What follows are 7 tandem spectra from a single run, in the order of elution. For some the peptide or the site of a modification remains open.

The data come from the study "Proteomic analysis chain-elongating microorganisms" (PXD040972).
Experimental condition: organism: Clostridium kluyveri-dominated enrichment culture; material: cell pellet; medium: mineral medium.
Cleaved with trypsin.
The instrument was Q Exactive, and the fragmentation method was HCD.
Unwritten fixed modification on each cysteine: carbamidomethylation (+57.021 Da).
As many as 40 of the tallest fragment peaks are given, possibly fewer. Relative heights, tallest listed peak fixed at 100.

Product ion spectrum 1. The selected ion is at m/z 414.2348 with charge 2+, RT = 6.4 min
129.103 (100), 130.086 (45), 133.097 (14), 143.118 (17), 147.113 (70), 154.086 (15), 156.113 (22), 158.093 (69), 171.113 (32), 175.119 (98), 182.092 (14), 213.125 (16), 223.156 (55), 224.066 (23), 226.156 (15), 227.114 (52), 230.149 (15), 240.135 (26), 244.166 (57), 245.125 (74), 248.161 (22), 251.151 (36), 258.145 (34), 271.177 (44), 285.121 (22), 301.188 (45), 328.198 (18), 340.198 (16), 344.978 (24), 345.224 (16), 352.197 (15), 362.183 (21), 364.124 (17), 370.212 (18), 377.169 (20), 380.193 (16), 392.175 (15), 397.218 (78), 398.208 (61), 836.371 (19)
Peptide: HIESLTK, 30%; alternatively something else, 70%
Annotated peaks:
129.103: y1-H2O
147.113: y1
223.156: a2
130.086: y1-NH3
251.151: b2
248.161: y2
362.183: b3-H2O
380.193: b3
352.197: a3
230.149: y2-H2O

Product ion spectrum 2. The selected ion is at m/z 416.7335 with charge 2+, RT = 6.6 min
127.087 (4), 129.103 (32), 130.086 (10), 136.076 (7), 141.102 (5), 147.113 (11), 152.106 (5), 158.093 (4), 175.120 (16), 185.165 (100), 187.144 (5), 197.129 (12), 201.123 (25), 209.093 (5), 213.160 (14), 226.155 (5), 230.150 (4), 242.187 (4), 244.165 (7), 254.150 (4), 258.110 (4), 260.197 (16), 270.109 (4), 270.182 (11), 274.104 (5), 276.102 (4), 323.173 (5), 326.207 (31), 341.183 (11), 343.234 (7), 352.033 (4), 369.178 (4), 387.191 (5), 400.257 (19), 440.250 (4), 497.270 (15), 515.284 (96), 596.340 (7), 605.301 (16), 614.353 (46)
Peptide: unknown

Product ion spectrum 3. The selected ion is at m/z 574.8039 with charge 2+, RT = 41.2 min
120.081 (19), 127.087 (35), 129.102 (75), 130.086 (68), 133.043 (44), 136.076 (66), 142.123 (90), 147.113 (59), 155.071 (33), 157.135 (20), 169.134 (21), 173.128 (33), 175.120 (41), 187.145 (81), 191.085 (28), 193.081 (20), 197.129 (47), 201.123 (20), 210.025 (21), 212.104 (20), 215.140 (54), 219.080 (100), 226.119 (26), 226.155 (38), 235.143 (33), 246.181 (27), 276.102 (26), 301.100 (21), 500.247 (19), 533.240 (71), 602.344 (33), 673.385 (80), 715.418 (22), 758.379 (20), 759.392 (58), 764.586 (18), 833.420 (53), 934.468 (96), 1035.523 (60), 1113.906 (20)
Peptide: ITTCAENLVK, 99%
Modifications: only the fixed ones | Matched intensity: 45% | Residues whose order the peaks leave open: E6-L8
Annotated peaks:
934.468: y8
187.145: a2
673.385: y6
129.102: y1-H2O
130.086: y1-NH3
1035.523: y9
147.113: y1
215.140: b2
833.420: y7
197.129: b2-H2O
133.043: imm. C(cam)
602.344: y5
246.181: y2

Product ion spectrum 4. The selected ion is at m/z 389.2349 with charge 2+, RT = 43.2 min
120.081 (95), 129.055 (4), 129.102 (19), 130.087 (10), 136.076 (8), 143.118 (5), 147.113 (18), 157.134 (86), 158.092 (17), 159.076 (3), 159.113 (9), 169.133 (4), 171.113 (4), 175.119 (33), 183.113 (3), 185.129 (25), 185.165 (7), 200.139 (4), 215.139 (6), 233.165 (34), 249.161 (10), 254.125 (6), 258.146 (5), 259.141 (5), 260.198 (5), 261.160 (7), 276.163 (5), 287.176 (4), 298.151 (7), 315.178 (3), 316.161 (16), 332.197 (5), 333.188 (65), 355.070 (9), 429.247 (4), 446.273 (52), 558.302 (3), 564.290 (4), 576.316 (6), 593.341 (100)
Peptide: ALFIGTR, 90%
Modifications: none | Matched intensity: 79% | Residues whose order the peaks leave open: A1-L2, G5-T6
Annotated peaks:
593.341: y5
120.081: imm. F
157.134: a2
333.188: y3
446.273: y4
233.165: internal LF-CO
175.119: y1
185.129: b2
158.092: y1-NH3
316.161: y3-NH3
261.160: internal LF
576.316: y5-NH3
259.141: y2-NH3
143.118: internal IG-CO
332.197: b3
429.247: y4-NH3
171.113: internal IG
159.076: internal GT
315.178: y3-H2O

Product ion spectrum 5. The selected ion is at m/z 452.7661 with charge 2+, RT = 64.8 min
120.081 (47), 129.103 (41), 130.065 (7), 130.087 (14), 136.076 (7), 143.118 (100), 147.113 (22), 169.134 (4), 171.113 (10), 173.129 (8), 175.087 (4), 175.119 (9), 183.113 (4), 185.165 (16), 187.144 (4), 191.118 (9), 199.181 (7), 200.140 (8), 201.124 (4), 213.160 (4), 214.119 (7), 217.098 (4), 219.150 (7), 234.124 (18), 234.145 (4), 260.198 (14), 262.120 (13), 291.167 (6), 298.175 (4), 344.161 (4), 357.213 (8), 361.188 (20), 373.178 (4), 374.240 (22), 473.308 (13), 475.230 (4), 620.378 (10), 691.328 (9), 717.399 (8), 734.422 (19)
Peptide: GINFVNLK, 98%
Modifications: none | Matched intensity: 74% | Residues whose order the peaks leave open: G1-I2
Annotated peaks:
143.118: a2
120.081: imm. F
129.103: y1-H2O
147.113: y1
374.240: y3
361.188: internal NFV
734.422: y6
234.124: internal NF-CO
130.087: y1-NH3
260.198: y2
262.120: internal NF
473.308: y4
620.378: y5
171.113: b2
357.213: y3-NH3
717.399: y6-NH3
214.119: internal VN
475.230: internal NFVN

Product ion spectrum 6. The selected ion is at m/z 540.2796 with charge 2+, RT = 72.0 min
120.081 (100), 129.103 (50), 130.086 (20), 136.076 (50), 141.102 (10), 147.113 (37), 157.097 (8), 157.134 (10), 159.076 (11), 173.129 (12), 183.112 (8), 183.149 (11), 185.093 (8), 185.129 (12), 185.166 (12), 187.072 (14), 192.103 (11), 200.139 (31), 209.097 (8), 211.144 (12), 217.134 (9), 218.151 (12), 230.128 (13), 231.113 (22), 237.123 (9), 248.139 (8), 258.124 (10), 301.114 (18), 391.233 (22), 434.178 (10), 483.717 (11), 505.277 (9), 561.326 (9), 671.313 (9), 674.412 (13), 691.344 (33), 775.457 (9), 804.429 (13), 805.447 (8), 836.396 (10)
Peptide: QFIGENPFK, 90%
Modifications: none | Matched intensity: 48% | Residues whose order the peaks leave open: Q1-F2, G4-E5, P7-F8
Annotated peaks:
120.081: imm. F
129.103: y1-H2O
147.113: y1
691.344: y6
391.233: y3
130.086: y1-NH3
301.114: internal GEN
804.429: y7
258.124: b2-H2O
671.313: b6-H2O
505.277: y4
248.139: a2

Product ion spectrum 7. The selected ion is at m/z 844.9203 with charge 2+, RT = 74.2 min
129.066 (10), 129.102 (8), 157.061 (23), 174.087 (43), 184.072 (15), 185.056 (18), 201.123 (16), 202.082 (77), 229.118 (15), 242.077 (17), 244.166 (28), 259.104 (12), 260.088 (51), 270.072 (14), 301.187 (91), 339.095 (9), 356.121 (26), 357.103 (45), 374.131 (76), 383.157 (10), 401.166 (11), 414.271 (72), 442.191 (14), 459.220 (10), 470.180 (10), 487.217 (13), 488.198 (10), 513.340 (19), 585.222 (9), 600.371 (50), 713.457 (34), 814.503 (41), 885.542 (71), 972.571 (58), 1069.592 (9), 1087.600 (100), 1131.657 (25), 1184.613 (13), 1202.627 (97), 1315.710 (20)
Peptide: no peptide assigned